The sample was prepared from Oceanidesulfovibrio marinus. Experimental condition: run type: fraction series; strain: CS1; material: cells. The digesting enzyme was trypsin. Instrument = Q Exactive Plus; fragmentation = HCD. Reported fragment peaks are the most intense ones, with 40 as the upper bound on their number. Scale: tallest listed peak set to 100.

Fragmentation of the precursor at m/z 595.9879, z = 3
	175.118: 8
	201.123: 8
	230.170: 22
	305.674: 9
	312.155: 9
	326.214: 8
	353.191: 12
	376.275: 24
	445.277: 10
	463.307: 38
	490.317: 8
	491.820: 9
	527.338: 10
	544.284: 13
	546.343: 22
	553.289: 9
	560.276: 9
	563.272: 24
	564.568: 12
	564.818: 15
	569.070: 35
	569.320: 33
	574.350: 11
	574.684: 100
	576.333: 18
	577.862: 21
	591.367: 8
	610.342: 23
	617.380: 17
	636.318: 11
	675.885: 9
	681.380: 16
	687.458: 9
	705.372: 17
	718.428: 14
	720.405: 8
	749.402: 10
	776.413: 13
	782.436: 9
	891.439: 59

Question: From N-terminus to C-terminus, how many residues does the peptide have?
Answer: It has 12 residues.

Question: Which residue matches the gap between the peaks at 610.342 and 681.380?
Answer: With a residue mass of 71.037, alanine (A) matches the gap of 71.038.

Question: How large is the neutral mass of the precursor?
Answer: Computed: 1784.942 Da. Method: (m/z − 1.00728) × 3.

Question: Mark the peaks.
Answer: 376.275: y1 | 463.307: y2 | 610.342: y3 | 305.674: y3^2+ | 681.380: y4 | 576.333: b3 | 705.372: b4 | 776.413: b5 | 891.439: b6 | 546.343: y3-64 | 617.380: y4-64 | 718.428: y5-64 | 230.170: intact tag

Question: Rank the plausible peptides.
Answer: [TMT6plex]-AFQEADITAM[Oxidation]SK[TMT6plex] 99%

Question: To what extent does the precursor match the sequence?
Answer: Expected m/z 595.9868; deviation +1.9 ppm.

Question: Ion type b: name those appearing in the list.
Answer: b3, b4, b5 and b6.